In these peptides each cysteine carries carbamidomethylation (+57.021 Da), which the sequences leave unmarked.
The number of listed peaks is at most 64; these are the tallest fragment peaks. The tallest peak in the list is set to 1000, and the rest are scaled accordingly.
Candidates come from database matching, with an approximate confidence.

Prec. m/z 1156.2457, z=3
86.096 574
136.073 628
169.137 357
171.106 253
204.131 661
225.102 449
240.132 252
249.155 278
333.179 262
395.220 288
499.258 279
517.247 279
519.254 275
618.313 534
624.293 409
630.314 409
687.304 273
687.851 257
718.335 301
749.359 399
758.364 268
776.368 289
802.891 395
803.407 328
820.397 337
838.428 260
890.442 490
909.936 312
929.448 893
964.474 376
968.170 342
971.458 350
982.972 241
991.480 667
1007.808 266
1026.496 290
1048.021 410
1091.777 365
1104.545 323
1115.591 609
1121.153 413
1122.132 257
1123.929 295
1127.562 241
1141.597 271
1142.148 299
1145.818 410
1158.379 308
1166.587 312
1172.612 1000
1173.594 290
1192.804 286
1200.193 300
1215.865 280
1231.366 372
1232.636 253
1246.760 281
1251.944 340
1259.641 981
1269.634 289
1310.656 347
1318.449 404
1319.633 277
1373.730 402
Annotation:
m/z 1172.61: y11
m/z 1259.64: y12
m/z 929.45: b8
m/z 991.48: b17++
m/z 204.13: y2
m/z 136.07: Y immonium
m/z 1115.59: y10
m/z 86.10: L/I immonium
m/z 618.31: y5
m/z 1048.02: b18++
m/z 630.31: y12++
m/z 749.36: y6
m/z 802.89: b14++
m/z 820.40: y7
m/z 1104.55: b19++
m/z 909.94: b16++
m/z 1026.50: b9
m/z 1269.63: y23++
m/z 519.25: y4
m/z 687.30: b6
m/z 333.18: y3
m/z 982.97: b17-NH3++
Peptide call: HYADLSAK[Carbamyl]PFFNGLVDYIISGPVVAMVWEGK (80%)

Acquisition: The sample derives from Morus alba. Digestion enzyme: trypsin. Instrument used: 6550 iFunnel Q-TOF LC/MS. Fragmentation used: CID.